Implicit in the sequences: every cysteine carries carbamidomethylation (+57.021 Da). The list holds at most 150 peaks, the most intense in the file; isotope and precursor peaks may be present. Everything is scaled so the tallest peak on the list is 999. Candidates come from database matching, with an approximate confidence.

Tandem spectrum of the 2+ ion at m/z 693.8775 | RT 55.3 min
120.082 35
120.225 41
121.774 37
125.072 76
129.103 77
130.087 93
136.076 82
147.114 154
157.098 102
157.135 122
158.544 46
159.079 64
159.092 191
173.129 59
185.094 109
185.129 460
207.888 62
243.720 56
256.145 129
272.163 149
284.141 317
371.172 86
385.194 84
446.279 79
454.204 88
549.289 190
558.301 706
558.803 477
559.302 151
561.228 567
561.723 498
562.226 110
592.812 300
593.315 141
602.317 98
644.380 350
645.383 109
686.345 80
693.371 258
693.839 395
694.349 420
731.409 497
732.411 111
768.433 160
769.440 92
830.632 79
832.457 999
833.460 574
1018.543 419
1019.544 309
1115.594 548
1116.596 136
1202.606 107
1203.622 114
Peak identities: 147.114 [y1 +K], 446.279 [y3 +WL], 644.380 [y5 +PT], 731.409 [y6 +S], 832.457 [y7 +T], 1018.543 [y8 +W], 1115.594 [y9 +P], 558.301 [y9++], 185.129 [b2 +LA], 272.163 [b3 +S], 129.103 [y1-H2O], 130.087 [y1-NH3], 549.289 [y9-H2O++], 592.812 [y10-H2O++], 157.135 [a2], 157.098 [int. SP-CO], 159.079 [int. AS], 185.094 [int. SP], 256.145 [int. PW-CO], 284.141 [int. PW], 371.172 [int. SPW], 159.092 [Imm-W], 558.803 [y9++ 13C], 559.302 [y9++ 13C2], 593.315 [y10-H2O++ 13C], 645.383 [y5 13C], 732.411 [y6 13C], 833.460 [y7 13C], 1019.544 [y8 13C], 1116.596 [y9 13C]
Leading candidate: LASPWTSPTWLK - very high, 99%
Mods: none
Formula: C67H99N15O17
Theoretical neutral mass: 1385.7343 Da
Mass error: +4.4 ppm
Explained intensity: 69%
Organism: Homo sapiens
Neutral mass: 1385.740 Da

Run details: The sample was taken from Homo sapiens. Fragmentation used: HCD.